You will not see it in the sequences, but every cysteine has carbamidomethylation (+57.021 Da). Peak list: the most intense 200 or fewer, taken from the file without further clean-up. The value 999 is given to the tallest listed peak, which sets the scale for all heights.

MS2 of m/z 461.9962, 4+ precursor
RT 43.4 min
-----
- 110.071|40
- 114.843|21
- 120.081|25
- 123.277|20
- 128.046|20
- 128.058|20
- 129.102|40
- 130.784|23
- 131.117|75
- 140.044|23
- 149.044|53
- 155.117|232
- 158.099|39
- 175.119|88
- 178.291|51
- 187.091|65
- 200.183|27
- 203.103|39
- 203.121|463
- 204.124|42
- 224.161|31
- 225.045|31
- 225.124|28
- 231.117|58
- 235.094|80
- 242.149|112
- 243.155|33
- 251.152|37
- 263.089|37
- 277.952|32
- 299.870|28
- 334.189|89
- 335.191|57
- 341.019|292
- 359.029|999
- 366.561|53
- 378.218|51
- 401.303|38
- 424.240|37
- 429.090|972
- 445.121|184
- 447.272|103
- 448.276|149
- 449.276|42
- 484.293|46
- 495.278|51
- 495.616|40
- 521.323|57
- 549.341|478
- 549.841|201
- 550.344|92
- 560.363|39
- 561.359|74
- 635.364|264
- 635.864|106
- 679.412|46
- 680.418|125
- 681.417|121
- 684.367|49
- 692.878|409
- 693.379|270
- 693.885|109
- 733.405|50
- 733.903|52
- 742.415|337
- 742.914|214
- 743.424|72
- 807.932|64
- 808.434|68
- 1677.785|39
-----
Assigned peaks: 175.119 -> y1 +R | 521.323 -> y4 +FAK | 549.341 -> y9²⁺ | 366.561 -> y9³⁺ | 635.364 -> y11²⁺ +GD | 692.878 -> y12²⁺ +N(deam) | 742.415 -> y13²⁺ +V | 495.278 -> y13³⁺ | 807.932 -> y14²⁺ +M | 231.117 -> b2 +VM | 684.367 -> y12-NH3²⁺ | 733.405 -> y13-H2O²⁺ | 733.903 -> y13-NH3²⁺ | 203.121 -> a2 | 110.071 -> immonium H | 120.081 -> immonium F | 204.124 -> a2 isotope | 495.616 -> y13³⁺ isotope | 549.841 -> y9²⁺ isotope | 550.344 -> y9²⁺ 2nd isotope | 635.864 -> y11²⁺ isotope | 693.379 -> y12²⁺ isotope | 693.885 -> y12²⁺ 2nd isotope | 742.914 -> y13²⁺ isotope | 808.434 -> y14²⁺ isotope
Assignment: VMMVN(deam)GDHRIGIFAKR
Certainty: fairly high
Modifications: deamidation on N5
Formula: C80H133N25O21S2
Bonds covered: 7 of 15
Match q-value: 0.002
Protein match: Histone-lysine N-methyltransferase EZH2 (EZH2, Q15910)
Residues: 699-714
Stretches of unproven order: V1-M2, G6-D7, H8-I12, F13-K15

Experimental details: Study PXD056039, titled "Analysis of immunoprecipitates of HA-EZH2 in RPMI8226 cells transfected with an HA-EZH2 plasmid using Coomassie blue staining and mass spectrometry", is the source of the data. Sample from Homo sapiens. Protease used: trypsin. The instrument in this experiment was LTQ Orbitrap; ions were fragmented by HCD.